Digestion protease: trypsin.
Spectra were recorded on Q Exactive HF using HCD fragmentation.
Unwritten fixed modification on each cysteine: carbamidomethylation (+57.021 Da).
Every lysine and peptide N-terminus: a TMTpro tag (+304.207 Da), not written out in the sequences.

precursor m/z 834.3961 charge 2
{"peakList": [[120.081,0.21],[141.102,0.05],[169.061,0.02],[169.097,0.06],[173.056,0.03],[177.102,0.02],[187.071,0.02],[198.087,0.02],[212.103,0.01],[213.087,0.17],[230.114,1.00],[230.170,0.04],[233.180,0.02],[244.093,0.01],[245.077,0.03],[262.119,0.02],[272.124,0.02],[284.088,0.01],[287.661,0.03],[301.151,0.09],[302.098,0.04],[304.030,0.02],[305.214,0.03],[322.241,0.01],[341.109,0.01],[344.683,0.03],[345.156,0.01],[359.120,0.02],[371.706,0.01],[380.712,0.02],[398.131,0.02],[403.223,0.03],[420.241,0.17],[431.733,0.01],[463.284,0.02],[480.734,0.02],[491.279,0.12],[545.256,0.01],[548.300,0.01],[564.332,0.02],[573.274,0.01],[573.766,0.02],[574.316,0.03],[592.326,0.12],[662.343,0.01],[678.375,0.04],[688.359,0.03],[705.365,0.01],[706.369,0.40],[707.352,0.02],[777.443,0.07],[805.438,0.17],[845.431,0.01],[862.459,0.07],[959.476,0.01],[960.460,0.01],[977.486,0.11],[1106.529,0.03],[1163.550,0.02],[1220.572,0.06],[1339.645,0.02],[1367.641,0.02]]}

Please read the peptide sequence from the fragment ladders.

Precursor at m/z 834.3961 and 2+, hence neutral mass 1666.778 Da.

b series, read from the N-terminus, starting from a proton (1.007):
b1 420.241: +419.234 = D with the terminal +304.21
b2 491.279: +71.038 = A
b3 592.326: +101.047 = T
b4 706.369: +114.043 = N
b5 805.438: +99.069 = V
b6 862.459: +57.021 = G
b7 977.486: +115.027 = D
b8 1106.529: +129.043 = E
b9 1163.550: +57.021 = G
b10 1220.572: +57.022 = G
b11 1367.641: +147.069 = F
From the final b ion to the whole peptide (MH+ minus water): 282.13 = residues left unassigned

From these steps alone: DATNVGDEGGF(282.13 Da).

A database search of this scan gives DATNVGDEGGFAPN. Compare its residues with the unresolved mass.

282.13 = APN (calculated 282.133)
Peptide mass: 1666.776 Da (calculated).

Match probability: 0.99
Fragment assignments:
  230.11 y2
  706.37 b4
  120.08 Imm-F
  213.09 y2-17
  805.44 b5
  420.24 b1
  592.33 b3
  491.28 b2
  977.49 b7
  301.15 y3
  862.46 b6
  777.44 a5
  1220.57 b10
  169.10 int. AP
  141.10 int. AP-28
  678.38 a4
  302.10 int. GDE
  688.36 b4-18
  574.32 b3-18
  305.21 whole tag
  1106.53 b8
  173.06 int. GD
  245.08 int. DE
  1339.65 a11
  1163.55 b9
  272.12 int. VGD
  564.33 a3
  463.28 a2
  187.07 int. EG
  359.12 int. GDEG
  169.06 int. EG-18
  262.12 int. GGF
  1367.64 b11
  960.46 b7-17
  212.10 y2-18
  284.09 int. GDE-18
  845.43 b6-17
  244.09 int. EGG
  959.48 b7-18